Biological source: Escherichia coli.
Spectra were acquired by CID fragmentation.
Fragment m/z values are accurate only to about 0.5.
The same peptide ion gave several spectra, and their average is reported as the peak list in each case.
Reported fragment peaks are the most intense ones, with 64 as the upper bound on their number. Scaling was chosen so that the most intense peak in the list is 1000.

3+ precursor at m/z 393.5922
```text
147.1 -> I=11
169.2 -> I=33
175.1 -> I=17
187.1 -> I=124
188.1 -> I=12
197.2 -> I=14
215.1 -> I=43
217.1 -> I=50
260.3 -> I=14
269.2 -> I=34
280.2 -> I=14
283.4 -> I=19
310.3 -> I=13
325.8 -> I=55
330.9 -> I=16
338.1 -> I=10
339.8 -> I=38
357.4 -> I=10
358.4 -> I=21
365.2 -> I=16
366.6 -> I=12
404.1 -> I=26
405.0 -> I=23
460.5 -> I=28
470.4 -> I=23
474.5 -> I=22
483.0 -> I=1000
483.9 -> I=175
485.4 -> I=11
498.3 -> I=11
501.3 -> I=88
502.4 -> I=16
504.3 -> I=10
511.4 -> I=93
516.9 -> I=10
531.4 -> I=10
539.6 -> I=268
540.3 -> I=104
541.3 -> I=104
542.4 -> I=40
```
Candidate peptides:
1) TIRPPLQLIK (99%)
Modifications: none
Monoisotopic mass: 1177.7547 Da
Matched intensity: 61%
Backbone bonds with an ion: 4 of 9
From protein: Phosphate acetyltransferase (pta, P0A9M8)
Location: 520-529
Residues the ladder does not order: R3-L6, Q7-L8, I9-K10
Explained peaks:
501.3,y4
483.0,y8(2+)
539.6,y9(2+) +I
215.1,b2 +TI
339.8,b6(2+)
460.5,b8(2+) +QL
187.1,a2 or y3(2+)
502.4,y4+i